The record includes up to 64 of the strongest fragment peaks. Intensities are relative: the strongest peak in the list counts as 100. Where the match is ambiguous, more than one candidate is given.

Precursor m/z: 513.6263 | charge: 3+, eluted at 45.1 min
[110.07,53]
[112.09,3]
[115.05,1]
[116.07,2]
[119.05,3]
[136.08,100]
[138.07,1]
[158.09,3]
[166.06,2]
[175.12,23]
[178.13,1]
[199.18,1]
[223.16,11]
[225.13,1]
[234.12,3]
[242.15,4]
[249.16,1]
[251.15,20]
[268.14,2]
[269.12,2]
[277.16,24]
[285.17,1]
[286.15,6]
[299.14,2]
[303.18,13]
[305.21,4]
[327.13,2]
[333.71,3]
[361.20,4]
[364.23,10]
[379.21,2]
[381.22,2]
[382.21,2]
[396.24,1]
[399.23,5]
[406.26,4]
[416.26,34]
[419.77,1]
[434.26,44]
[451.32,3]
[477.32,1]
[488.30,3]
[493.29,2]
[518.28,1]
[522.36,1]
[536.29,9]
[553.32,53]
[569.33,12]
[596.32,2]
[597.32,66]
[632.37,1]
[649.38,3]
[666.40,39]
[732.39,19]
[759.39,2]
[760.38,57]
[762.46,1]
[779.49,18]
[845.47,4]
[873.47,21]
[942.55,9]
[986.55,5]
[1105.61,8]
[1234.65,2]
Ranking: {"[TMTpro]-EYYLLHLQR": "99%"}
Elemental formula: C66[13C]7H112N16[15N]2O18 | Precursor error: -0.4 ppm | Matched intensity: 93% | Bonds covered: 8 of 8 | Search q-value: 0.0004 | Observed mass: 1537.857 Da
Peak annotations:
| m/z | ion |
|---|---|
| 110.07 | imm H |
| 112.09 | imm R-NH3 |
| 136.08 | imm Y |
| 158.09 | y1-NH3 |
| 175.12 | y1 |
| 223.16 | int. LH-CO |
| 242.15 | int. LQ |
| 251.15 | int. LH |
| 277.16 | y4++ |
| 285.17 | y2-H2O |
| 286.15 | y2-NH3 |
| 299.14 | int. YY-CO |
| 303.18 | y2 |
| 305.21 | cleaved tag |
| 327.13 | int. YY |
| 333.71 | y5++ |
| 364.23 | int. LLH |
| 379.21 | int. HLQ |
| 399.23 | y3-NH3 |
| 406.26 | a1 |
| 416.26 | y3 |
| 434.26 | b1 |
| 477.32 | int. LLHL |
| 536.29 | y4-NH3 |
| 553.32 | y4 |
| 569.33 | a2 |
| 597.32 | b2 |
| 649.38 | y5-NH3 |
| 666.40 | y5 |
| 732.39 | a3 |
| 760.38 | b3 |
| 762.46 | y6-NH3 |
| 779.49 | y6 |
| 845.47 | a4 |
| 873.47 | b4 |
| 942.55 | y7 |
| 986.55 | b5 |
| 1105.61 | y8 |

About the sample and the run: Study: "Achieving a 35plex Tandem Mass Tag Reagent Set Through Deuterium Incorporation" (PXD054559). Source species: Homo sapiens. Recorded for this sample: material: cells. Proteolytic enzyme: trypsin. Peptide fragmentation: HCD.